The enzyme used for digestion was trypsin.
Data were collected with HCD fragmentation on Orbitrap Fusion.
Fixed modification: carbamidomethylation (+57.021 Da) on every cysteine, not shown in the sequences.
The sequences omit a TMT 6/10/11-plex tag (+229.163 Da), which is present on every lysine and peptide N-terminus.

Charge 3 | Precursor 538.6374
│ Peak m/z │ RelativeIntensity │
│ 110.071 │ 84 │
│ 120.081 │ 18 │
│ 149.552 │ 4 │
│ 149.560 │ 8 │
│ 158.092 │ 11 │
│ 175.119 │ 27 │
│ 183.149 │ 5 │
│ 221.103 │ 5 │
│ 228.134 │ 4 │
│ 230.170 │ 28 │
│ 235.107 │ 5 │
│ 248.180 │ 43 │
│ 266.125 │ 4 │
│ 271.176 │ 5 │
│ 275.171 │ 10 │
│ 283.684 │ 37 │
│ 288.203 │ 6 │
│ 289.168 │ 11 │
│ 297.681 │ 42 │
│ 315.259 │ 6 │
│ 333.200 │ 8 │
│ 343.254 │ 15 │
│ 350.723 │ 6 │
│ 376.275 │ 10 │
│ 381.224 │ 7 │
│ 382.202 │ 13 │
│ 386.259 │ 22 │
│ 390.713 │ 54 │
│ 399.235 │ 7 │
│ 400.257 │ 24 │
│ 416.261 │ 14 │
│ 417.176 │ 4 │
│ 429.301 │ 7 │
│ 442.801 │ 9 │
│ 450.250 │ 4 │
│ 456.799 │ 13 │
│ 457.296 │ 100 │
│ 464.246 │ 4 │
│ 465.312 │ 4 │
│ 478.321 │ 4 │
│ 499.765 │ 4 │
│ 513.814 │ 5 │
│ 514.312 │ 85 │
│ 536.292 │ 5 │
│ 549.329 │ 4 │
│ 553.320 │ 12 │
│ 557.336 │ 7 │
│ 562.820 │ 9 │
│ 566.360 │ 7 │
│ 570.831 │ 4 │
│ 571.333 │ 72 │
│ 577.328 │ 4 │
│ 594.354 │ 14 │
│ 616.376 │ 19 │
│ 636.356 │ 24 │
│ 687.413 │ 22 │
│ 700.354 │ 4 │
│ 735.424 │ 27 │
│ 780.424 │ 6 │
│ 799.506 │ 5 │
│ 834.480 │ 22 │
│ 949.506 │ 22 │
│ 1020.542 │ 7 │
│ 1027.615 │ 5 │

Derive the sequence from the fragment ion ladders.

The precursor ion at m/z 538.6374 carries charge 3+, so its neutral mass is 1612.890 Da.

From a start of water plus a proton (19.018), the y ions read from the C-terminal end:
y1 175.119: +156.101 = R
y2 288.203: +113.084 = L/I
y3 416.261: +128.058 = Q
y5 616.376: +200.115 = a gap that could be L/I + S, or T + V
y6 687.413: +71.037 = A
y7 834.480: +147.067 = F
y8 949.506: +115.026 = D
y9 1020.542: +71.036 = A
Difference between MH+ and the last y ion: 593.36 = an unresolved gap

b ions, from the N-terminus, starting at a proton (1.007):
b1 343.254: +342.247 = L/I with the terminal +229.16
b2 457.296: +114.042 = N
b3 594.354: +137.058 = H
b ion 780.424: +186.070 = a gap that could be W, or A + D, or E + G

Together the steps give LNHADFA(200.115 Da)QLR, with each open stretch written as its mass. Read L as L or I.

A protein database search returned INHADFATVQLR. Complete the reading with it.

The gap of 200.115 is TV, calculated 200.116.
Its calculated mass is 1612.889 Da, and the precursor gives 1612.890.

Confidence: 0.99
Assignments: [(110.071, "imm H"), (120.081, "imm F"), (158.092, "y1-NH3"), (175.119, "y1"), (228.134, "internal-VQ"), (230.170, "whole tag"), (271.176, "y2-NH3"), (288.203, "y2"), (289.168, "b3-NH3²⁺"), (297.681, "b3²⁺"), (315.259, "a1"), (333.200, "b4²⁺"), (343.254, "b1"), (382.202, "b5-NH3²⁺"), (390.713, "b5²⁺"), (399.235, "y3-NH3"), (416.261, "y3"), (429.301, "a2"), (457.296, "b2"), (464.246, "b6²⁺"), (499.765, "b7²⁺"), (566.360, "a3"), (577.328, "b3-NH3"), (594.354, "b3"), (616.376, "y5"), (687.413, "y6"), (780.424, "b5"), (834.480, "y7"), (949.506, "y8"), (1020.542, "y9")]